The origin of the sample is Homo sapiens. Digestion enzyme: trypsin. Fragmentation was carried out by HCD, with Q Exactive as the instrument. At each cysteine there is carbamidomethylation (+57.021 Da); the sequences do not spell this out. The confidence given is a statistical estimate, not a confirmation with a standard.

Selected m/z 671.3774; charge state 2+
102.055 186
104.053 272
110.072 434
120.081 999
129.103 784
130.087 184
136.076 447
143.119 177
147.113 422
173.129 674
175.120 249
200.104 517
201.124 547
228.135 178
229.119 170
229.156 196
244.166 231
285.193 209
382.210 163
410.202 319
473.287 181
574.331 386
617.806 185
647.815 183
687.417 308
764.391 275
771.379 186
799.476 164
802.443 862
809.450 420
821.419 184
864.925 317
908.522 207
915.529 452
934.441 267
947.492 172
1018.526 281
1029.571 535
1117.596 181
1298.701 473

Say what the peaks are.
175.120 -> y1 | 473.287 -> y4 | 574.331 -> y5 | 687.417 -> y6 | 802.443 -> y7 | 915.529 -> y8 | 1029.571 -> y9 | 200.104 -> b3 | 410.202 -> b5-NH3

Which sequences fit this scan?
AGALNLDITGQLR
Conf.: 99%

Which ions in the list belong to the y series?
y1, y4, y5, y6, y7, y8 and y9.

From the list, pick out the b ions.
b3.

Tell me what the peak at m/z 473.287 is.
The signal at m/z 473.287 is annotated y4: the last 4 residues (GQLR), charge 1+.

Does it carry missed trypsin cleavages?
No.